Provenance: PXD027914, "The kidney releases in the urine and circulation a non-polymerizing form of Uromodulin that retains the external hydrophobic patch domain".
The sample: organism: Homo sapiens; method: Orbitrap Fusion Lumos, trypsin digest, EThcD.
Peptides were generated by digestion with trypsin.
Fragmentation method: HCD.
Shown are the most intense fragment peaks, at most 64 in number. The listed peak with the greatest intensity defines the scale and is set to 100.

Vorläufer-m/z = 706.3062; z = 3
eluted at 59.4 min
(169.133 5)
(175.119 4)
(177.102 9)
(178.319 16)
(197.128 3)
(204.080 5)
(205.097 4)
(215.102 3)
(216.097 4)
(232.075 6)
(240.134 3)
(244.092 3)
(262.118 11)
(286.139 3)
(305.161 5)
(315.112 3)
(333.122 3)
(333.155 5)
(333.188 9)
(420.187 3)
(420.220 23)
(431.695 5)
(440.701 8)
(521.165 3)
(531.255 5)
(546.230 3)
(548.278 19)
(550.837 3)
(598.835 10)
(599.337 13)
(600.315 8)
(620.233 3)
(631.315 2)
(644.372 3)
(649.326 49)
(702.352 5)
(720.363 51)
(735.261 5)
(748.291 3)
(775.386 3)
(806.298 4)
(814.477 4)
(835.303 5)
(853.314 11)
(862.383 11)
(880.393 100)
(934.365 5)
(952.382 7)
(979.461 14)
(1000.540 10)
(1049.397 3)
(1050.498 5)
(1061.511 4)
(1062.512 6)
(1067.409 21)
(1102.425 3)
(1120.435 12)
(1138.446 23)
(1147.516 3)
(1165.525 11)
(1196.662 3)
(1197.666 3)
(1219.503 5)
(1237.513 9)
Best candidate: GFGASGSC(cam)EVDAVC(cam)ATQSGTR (confidence 99%)
Modifications: carbamidomethylation on C8 and carbamidomethylation on C14
Elemental formula: C83H133N27O34S2
Cleavages seen: 15 of 20
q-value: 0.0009
Residues whose order the peaks leave open: G1-F2, G6-E9, G19-T20
Peak assignments:
(169.133 5) <n/a>
(175.119 4) <y1>
(177.102 9) <a2>
(178.319 16) <n/a>
(197.128 3) <n/a>
(204.080 5) <int(C(cam)A-28)>
(205.097 4) <b2>
(215.102 3) <int(VD)>
(216.097 4) <int(QS)>
(232.075 6) <int(C(cam)A)>
(240.134 3) <n/a>
(244.092 3) <n/a>
(262.118 11) <b3>
(286.139 3) <int(VDA)>
(305.161 5) <a4>
(315.112 3) <int(C(cam)AT-18)>
(333.122 3) <int(C(cam)AT)>
(333.155 5) <b4>
(333.188 9) <y3>
(420.187 3) <b5>
(420.220 23) <y4>
(431.695 5) <y8-18^2>
(440.701 8) <y8^2>
(521.165 3) <n/a>
(531.255 5) <y5-17>
(546.230 3) <b7-18>
(548.278 19) <y5>
(550.837 3) <n/a>
(598.835 10) <n/a>
(599.337 13) <n/a>
(600.315 8) <n/a>
(620.233 3) <n/a>
(631.315 2) <y6-18>
(644.372 3) <n/a>
(649.326 49) <y6>
(702.352 5) <y7-18>
(720.363 51) <y7>
(735.261 5) <n/a>
(748.291 3) <n/a>
(775.386 3) <n/a>
(806.298 4) <n/a>
(814.477 4) <n/a>
(835.303 5) <b9-18>
(853.314 11) <b9>
(862.383 11) <y8-18>
(880.393 100) <y8>
(934.365 5) <b10-18>
(952.382 7) <b10>
(979.461 14) <y9>
(1000.540 10) <n/a>
(1049.397 3) <b11-18>
(1050.498 5) <y10>
(1061.511 4) <n/a>
(1062.512 6) <n/a>
(1067.409 21) <b11>
(1102.425 3) <n/a>
(1120.435 12) <b12-18>
(1138.446 23) <b12>
(1147.516 3) <y11-18>
(1165.525 11) <y11>
(1196.662 3) <n/a>
(1197.666 3) <n/a>
(1219.503 5) <b13-18>
(1237.513 9) <b13>